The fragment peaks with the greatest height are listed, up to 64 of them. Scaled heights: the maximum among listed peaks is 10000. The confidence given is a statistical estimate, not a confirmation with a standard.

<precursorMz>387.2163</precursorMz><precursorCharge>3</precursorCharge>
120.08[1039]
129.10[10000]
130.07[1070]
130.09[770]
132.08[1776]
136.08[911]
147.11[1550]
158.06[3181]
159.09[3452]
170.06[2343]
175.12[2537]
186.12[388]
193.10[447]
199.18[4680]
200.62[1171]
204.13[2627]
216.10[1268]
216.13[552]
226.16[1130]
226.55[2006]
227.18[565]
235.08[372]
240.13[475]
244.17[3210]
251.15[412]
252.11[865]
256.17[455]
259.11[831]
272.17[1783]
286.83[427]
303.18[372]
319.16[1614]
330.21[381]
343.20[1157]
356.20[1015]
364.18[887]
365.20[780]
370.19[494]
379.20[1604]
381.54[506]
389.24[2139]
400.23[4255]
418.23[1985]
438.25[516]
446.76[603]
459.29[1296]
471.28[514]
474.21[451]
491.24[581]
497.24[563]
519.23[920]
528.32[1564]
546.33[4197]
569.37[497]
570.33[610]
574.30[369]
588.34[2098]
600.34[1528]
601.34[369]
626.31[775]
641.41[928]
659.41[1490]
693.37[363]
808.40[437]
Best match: (-17.03)-QGVNHLKPQR, high, 99%
Chemical formula: C50H82N18O14; Theoretical neutral mass: 1158.6258 Da; Precursor error: +1.1 ppm; Explained intensity: 16%; Cleavages seen: 6 of 9; Precursor neutral mass: 1158.627 Da
Peak assignments: y1 (175.12), y3 2+ (200.62), a3 (240.13), y2 (303.18), precursor-NH3 3+ (381.54), y3 (400.23), y7-NH3 2+ (438.25), y7 2+ (446.76), a5 (491.24), b5 (519.23), y4 (528.32), y5 (641.41)

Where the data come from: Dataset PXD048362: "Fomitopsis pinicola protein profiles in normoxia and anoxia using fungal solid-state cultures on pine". The sample material stems from Fomitopsis pinicola. The protease used was trypsin. The instrument was Orbitrap Exploris 480.